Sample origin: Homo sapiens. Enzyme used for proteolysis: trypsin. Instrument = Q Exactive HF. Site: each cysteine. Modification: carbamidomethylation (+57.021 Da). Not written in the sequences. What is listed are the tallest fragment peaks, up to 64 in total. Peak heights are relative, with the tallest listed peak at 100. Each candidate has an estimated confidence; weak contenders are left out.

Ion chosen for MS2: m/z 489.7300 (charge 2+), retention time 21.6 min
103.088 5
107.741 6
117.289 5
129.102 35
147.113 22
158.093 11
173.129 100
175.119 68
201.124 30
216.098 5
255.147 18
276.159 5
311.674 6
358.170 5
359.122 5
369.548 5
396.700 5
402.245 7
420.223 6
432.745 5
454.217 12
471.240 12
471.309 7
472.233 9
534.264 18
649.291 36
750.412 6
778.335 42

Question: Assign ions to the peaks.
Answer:
m/z 175.12: y1 +R
m/z 420.22: y4 +GST
m/z 534.26: y5 +N
m/z 649.29: y6 +D
m/z 778.34: y7 +E
m/z 201.12: b2 +SL
m/z 158.09: y1-17
m/z 173.13: a2
m/z 359.12: int EDN

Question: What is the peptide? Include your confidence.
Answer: SLEDNGSTR
Estimated confidence: 0.99

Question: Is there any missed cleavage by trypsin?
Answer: Zero.

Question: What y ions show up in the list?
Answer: y1, y4, y5, y6 and y7.